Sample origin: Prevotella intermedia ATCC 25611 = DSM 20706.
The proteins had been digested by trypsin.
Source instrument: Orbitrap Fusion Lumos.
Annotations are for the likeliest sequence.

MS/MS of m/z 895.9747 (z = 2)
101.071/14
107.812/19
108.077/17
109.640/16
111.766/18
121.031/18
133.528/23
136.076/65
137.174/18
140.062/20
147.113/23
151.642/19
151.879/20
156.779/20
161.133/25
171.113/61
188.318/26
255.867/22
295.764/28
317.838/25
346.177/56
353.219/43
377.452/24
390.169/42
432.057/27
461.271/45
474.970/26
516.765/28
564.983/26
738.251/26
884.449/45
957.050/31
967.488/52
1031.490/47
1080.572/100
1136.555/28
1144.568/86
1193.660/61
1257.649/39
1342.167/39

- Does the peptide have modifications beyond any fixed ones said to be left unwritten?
  Yes. Mods: oxidation on M8.

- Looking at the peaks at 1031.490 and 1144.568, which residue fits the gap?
  Gap: 113.078 | Match: leucine or isoleucine (L/I) | Residue mass: 113.084

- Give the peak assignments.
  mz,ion
147.113,y1
461.271,y4
884.449,y7
1031.490,y8
1144.568,y9
1257.649,y10
171.113,b2
967.488,y8-CH4SO
1080.572,y9-CH4SO
1193.660,y10-CH4SO
390.169,internal IM[+15.9949]E
136.076,imm Y

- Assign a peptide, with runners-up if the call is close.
  VAYSLLIM[+15.9949]EFFSNLK, 0.99

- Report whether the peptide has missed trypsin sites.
  Missed sites: 0.

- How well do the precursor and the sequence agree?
  The calculated m/z is 895.9735, so the error is +1.3 ppm.